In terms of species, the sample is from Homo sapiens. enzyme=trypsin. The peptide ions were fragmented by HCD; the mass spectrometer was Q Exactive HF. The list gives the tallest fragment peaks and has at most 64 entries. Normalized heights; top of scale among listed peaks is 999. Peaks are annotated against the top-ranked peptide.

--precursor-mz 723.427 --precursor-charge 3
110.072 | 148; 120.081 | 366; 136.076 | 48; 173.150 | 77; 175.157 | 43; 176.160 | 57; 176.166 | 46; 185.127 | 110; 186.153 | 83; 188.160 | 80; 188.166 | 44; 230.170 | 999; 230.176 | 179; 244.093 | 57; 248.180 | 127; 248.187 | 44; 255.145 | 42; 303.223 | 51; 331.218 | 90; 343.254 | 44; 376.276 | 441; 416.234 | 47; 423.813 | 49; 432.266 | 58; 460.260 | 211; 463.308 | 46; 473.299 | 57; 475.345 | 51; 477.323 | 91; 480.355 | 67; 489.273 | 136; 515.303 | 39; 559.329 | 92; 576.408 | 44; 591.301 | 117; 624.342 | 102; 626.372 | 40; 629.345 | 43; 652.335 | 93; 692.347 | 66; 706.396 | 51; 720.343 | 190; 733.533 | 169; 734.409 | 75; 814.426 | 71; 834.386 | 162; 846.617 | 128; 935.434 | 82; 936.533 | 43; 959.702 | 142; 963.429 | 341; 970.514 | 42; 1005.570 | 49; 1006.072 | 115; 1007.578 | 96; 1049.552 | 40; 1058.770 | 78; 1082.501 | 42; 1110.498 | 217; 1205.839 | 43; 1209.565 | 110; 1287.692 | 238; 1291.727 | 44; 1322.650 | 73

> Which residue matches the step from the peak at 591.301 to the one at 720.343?
The peaks are 129.042 apart, matching glutamate (E) with residue mass 129.043.

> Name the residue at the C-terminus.
Lysine, symbol K.

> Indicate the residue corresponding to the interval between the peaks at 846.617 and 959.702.
Subtraction gives 113.085, which matches the residue mass of leucine or isoleucine (L/I) (113.084).

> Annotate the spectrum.
mz,ion
230.170,cleaved tag
376.276,y1
120.081,immonium F
963.429,b6
1110.498,b7
460.260,b2
720.343,b4
733.533,y2
834.386,b5
959.702,y4
489.273,internal-EFVL
846.617,y3
591.301,b3
1209.565,b8
331.218,b1
935.434,a6
1058.770,y5
1322.650,b9
480.355,y4^2+
692.347,a4
432.266,a2
244.093,internal-EN
303.223,a1
423.813,y3^2+
1205.839,y6
1082.501,a7

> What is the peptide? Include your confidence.
(tmt)-TEMENEFVLIK(tmt)K(tmt) - almost certain

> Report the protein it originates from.
Keratin, type II cytoskeletal 8 (KRT8, P05787), residues 187 to 198.